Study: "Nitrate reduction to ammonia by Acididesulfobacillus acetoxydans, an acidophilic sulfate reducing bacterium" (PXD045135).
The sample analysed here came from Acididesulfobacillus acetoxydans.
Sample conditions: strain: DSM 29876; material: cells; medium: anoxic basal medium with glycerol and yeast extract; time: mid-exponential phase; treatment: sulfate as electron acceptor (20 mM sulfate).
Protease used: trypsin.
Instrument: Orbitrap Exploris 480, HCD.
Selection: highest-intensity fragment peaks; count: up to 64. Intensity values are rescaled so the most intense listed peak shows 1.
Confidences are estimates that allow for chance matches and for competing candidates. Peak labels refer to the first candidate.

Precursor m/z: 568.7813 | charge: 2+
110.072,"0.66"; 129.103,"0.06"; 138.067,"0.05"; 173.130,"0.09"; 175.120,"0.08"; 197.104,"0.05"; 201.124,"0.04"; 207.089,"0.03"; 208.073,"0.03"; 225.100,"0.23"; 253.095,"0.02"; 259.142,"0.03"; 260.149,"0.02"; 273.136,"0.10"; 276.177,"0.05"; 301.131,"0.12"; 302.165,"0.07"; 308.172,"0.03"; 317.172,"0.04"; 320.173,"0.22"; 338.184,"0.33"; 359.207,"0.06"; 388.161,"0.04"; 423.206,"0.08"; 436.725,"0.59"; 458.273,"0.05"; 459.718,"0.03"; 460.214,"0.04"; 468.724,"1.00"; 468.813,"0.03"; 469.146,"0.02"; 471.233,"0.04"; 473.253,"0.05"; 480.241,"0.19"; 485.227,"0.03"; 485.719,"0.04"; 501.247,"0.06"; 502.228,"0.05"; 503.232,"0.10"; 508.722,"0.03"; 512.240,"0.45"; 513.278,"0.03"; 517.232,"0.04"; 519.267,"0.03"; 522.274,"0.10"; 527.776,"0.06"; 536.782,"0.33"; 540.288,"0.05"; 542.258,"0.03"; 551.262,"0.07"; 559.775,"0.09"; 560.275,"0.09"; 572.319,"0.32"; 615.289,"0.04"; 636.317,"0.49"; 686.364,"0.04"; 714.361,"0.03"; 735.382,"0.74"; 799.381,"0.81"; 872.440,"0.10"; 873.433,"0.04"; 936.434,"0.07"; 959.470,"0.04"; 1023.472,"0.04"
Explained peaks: y1 175.120, y3 423.206, y4 522.274, y5 636.317, y6 799.381, y7 936.434, y7^2+ 468.724, y8 1023.472, y8^2+ 512.240, b2 201.124, b3 338.184, b4 501.247, b5 615.289, b6 714.361, y2-NH3 259.142, y3-CH4SO 359.207, y4-CH4SO 458.273, y5-CH4SO 572.319, y6-CH4SO 735.382, y7-CH4SO 872.440, y7-CH4SO^2+ 436.725, y7-H2O^2+ 459.718, y7-NH3^2+ 460.214, y8-CH4SO 959.470, y8-CH4SO^2+ 480.241, y8-H2O^2+ 503.232, b3-H2O 320.173, a2 173.130, a4 473.253, a6 686.364, p-CH4SO^2+ 536.782, p-H2O^2+ 559.775, p-NH3^2+ 560.275, internal SH-CO 197.104, internal SH-H2O 207.089, internal SH 225.100, internal HY-CO 273.136, internal HY 301.131, internal SHY 388.161, H immonium 110.072
Best match: LSHYNVM[Oxidation]TR 0.99
Elemental formula: C48H77N15O15S | Error: +3.2 ppm | Matched intensity: 89% | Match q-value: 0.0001 | Protein's organism: Acididesulfobacillus acetoxydans | Order not fixed by the main ion series: M7-T8